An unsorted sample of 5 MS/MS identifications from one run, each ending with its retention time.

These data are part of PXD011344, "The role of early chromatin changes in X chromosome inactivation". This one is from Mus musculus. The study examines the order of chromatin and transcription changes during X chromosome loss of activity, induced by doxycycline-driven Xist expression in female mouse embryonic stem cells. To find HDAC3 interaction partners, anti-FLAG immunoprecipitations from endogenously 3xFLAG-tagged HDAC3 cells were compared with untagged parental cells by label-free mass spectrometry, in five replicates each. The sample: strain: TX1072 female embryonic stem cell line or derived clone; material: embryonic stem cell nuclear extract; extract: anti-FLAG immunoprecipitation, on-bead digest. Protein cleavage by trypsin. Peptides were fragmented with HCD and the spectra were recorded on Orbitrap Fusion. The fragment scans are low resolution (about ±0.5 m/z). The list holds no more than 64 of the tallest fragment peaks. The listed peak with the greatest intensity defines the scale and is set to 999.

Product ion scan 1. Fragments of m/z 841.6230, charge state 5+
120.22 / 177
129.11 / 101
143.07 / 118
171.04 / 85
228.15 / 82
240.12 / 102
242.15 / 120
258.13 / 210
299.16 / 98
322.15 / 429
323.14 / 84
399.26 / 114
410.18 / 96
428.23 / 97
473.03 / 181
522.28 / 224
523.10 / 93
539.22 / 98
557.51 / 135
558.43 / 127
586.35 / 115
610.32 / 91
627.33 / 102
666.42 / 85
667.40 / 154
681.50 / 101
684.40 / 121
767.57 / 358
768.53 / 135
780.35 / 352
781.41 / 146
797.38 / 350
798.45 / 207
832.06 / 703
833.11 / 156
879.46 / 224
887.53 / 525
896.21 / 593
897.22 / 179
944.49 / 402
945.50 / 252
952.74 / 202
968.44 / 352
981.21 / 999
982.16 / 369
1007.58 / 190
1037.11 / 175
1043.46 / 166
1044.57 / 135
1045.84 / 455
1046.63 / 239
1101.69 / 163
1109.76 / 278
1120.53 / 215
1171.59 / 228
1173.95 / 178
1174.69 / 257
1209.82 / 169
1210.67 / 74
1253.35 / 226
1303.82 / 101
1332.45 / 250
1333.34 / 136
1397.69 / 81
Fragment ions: y2 (322.15), y6 (780.35), y7 (879.46), y8 (1007.58), y9 (1120.53), y11 2+ (681.50), y13 2+ (767.57), y14 2+ (832.06), y15 2+ (896.21), y16 2+ (952.74), y17 2+ (981.21), y18 2+ (1045.84), y19 2+ (1109.76), y21 2+ (1209.82), y22 2+ (1253.35), y23 2+ (1303.82), y24 2+ (1332.45), b3 (242.15), b4 (299.16), b7 (627.33), b8 (684.40), b9 (797.38), b10 (944.49), b11 (1043.46), b13 (1171.59), b7-NH3 (610.32), y6 M+1 (781.41), b9 M+1 (798.45), b10 M+1 (945.50), b11 M+1 (1044.57)
Possible peptides:
1. LAGGNDVGIFVAGIQEGTSAEQEGLQEGDQILKVNTQDFR [0.99]
Eluted at 102.7 min

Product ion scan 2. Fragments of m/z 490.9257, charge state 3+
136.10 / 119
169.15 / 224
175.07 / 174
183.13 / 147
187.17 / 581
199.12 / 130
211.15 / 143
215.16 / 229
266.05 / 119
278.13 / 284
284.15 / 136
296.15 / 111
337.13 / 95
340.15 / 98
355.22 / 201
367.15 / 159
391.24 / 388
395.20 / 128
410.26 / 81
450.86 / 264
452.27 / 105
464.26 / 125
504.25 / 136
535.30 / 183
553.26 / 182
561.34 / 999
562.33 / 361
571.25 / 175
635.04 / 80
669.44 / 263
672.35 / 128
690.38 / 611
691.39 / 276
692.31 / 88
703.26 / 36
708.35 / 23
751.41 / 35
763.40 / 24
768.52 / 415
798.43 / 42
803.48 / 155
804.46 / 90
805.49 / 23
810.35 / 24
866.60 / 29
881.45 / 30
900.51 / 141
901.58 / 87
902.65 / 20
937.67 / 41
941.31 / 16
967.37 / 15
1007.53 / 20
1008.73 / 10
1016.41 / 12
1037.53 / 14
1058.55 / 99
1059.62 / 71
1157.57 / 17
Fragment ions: y1 (175.07), y2 (278.13), y3 (391.24), y4 (504.25), y5 (561.34), y6 (690.38), y7 (803.48), y8 (900.51), y8 2+ (450.86), y10 (1058.55), y11 (1157.57), b6 (571.25), y6-H2O (672.35), b2-H2O (199.12), b3-H2O (296.15), b4-H2O (395.20), b6-H2O (553.26), b8-H2O (763.40), y5 M+1 (562.33), y6 M+1 (691.39), y7 M+1 (804.46), y8 M+1 (901.58), y10 M+1 (1059.62)
Possible peptides:
1. ESPVSAPLEGLICR [0.99]
Eluted at 75.9 min

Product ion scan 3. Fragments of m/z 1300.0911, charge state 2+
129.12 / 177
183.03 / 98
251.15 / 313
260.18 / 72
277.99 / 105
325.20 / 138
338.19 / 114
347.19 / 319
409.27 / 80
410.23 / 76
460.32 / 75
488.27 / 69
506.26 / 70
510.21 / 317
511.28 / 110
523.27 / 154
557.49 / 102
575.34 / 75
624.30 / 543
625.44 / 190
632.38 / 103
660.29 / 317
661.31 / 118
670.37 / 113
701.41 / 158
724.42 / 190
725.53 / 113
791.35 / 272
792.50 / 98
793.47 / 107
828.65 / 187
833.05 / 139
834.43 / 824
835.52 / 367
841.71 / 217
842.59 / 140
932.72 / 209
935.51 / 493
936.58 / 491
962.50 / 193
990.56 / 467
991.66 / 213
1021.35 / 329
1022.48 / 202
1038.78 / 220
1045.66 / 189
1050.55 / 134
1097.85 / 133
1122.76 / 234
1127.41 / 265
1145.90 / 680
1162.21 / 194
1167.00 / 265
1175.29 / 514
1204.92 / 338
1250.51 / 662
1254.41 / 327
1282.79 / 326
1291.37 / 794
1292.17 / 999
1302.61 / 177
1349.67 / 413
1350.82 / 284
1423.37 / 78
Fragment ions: y2 (260.18), y3 (347.19), y4 (510.21), y5 (624.30), y7 (834.43), y8 (935.51), y9 (1050.55), y12 (1349.67), y21 2+ (1175.29), b2 (251.15), b3 (338.19), b4 (409.27), b5 (523.27), b6 (660.29), b7 (791.35), b9 (1021.35), b11 (1250.51), b15 2+ (833.05), b19 2+ (1045.66), y1-H2O (129.12), b5-NH3 (506.26), a6 (632.38), precursor-H2O 2+ (1291.37), y4 M+1 (511.28), y5 M+1 (625.44), b6 M+1 (661.31), b7 M+1 (792.50), y7 M+1 (835.52), b9 M+1 (1022.48), y12 M+1 (1350.82)
Possible peptides:
1. IHSANHMDDNDGELDTPINYSLK [0.99]
Eluted at 41.0 min

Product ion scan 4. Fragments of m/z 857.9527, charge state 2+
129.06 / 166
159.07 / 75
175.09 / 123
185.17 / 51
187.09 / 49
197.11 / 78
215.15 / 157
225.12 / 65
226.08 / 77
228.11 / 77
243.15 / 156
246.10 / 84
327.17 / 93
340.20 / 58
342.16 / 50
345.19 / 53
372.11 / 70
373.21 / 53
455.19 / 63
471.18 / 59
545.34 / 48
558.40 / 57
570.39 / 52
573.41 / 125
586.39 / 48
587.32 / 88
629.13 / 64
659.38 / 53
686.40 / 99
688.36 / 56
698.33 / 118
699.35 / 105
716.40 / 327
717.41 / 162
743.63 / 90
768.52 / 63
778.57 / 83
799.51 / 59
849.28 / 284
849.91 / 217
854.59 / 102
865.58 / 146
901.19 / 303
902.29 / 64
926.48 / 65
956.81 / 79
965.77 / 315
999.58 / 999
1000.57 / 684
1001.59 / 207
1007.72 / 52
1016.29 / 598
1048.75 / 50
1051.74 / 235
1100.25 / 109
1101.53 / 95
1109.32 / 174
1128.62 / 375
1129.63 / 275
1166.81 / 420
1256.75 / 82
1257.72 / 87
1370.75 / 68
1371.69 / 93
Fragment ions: y1 (175.09), y5 (573.41), y6 (686.40), y9 (999.58), y10 (1128.62), y11 (1256.75), y12 (1370.75), b2 (159.07), b3 (246.10), b4 (345.19), b6 (587.32), b7 (716.40), b9 (926.48), b3-H2O (228.11), b4-H2O (327.17), b6-NH3 (570.39), b7-H2O (698.33), a7 (688.36), precursor-H2O 2+ (849.28), b7 M+1 (717.41), y9 M+1 (1000.57), y10 M+1 (1129.63)
Possible peptides:
1. SASVNKEPICLPGIMR [0.99]
Eluted at 51.0 min

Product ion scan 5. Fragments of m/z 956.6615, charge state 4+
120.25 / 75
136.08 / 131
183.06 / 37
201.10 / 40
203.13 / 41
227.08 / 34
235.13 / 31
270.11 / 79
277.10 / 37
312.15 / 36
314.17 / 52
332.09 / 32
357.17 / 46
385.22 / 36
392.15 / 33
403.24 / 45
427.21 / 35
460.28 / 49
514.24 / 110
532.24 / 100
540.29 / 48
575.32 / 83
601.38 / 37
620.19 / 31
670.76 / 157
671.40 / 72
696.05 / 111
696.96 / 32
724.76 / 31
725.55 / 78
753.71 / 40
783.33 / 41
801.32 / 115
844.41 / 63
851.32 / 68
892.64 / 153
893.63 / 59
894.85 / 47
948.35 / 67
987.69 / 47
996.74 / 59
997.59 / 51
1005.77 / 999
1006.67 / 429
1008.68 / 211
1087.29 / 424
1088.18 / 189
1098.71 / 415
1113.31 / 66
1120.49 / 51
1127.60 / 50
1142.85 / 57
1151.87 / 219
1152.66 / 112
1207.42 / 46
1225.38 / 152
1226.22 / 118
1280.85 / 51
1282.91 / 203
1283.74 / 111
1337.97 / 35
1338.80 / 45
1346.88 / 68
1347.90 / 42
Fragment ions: y3 (403.24), y4 (540.29), y11 2+ (696.05), y14 2+ (892.64), y16 2+ (1005.77), y16 3+ (670.76), y17 2+ (1087.29), y18 2+ (1151.87), y19 2+ (1225.38), y20 2+ (1282.91), y21 2+ (1346.88), y24 3+ (1008.68), b2 (201.10), b5 (532.24), b8 (801.32), y3-H2O (385.22), b2-H2O (183.06), b3-H2O (312.15), b5-H2O (514.24), immonium F (120.25), immonium Y (136.08)
Possible peptides:
1. EAEDSPGDPSFQDFEYPEYDDYRAEAFLHQQK [0.99]
Eluted at 75.0 min